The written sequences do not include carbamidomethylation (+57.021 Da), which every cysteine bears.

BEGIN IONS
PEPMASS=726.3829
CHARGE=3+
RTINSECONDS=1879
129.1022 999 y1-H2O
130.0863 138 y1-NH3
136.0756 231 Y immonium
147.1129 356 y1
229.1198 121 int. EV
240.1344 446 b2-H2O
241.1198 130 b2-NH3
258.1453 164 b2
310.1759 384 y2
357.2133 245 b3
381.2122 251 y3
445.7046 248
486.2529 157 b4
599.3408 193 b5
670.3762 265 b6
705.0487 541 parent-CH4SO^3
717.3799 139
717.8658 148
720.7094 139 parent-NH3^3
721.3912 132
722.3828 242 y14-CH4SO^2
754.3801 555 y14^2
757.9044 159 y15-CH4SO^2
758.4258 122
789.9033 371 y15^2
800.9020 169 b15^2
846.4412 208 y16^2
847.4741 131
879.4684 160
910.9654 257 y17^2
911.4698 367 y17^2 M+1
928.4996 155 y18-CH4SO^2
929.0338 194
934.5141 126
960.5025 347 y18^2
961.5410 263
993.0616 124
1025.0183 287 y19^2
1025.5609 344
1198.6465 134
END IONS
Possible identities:
1) KEVELAPGASDRVTM[Oxidation]PVAYK 99%
PTMs: oxidation on M15; Formula: C95H157N25O31S; Calculated mass: 2176.1198 Da; Backbone bonds with an ion: 10 of 19; Protein match: Protein-glutamine gamma-glutamyltransferase K (TGM1, P22735); Protein positions: 634-653; Protein's organism: Homo sapiens

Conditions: Organism: Homo sapiens. Proteolysis was carried out with trypsin. Acquired with HCD fragmentation.